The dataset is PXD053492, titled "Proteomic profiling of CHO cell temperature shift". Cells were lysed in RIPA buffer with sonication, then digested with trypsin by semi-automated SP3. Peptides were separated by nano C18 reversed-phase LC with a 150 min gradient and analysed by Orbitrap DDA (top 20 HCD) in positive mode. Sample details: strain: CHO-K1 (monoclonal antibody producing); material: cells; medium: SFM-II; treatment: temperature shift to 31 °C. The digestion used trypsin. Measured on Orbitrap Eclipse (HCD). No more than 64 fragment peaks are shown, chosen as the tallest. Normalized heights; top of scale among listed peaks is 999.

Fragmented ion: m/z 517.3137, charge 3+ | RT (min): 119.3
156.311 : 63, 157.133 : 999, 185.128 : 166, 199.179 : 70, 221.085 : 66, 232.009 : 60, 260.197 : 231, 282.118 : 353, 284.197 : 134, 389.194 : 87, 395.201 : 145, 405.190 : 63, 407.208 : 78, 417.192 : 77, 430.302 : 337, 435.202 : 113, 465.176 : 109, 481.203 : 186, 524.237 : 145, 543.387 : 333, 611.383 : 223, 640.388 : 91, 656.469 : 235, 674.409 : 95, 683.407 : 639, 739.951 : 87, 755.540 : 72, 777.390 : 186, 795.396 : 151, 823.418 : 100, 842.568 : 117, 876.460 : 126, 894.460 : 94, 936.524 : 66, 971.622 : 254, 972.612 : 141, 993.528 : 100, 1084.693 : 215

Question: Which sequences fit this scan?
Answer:
* ALSGHLESVILGLLK (99%)

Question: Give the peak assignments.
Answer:
- 260.197: y2
- 430.302: y4
- 543.387: y5
- 656.469: y6
- 755.540: y7
- 842.568: y8
- 971.622: y9
- 1084.693: y10
- 611.383: y11(2+)
- 683.407: y13(2+)
- 739.951: y14(2+)
- 185.128: b2
- 795.396: b8
- 894.460: b9
- 674.409: y13-18(2+)
- 777.390: b8-18
- 389.194: b8-18(2+)
- 876.460: b9-18
- 157.133: a2
- 282.118: internal-SGH
- 284.197: internal-ILG
- 395.201: internal-LSGH

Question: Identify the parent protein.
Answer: Annexin (Anxa2, A0A8C2QG32), residues 90 to 104 (not unique: other genes encoding it, 1).

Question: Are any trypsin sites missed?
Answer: There are none.

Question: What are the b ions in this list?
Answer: b2, b8 and b9.

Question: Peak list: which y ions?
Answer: y2, y4, y5, y6, y7, y8, y9, y10, y11, y13 and y14.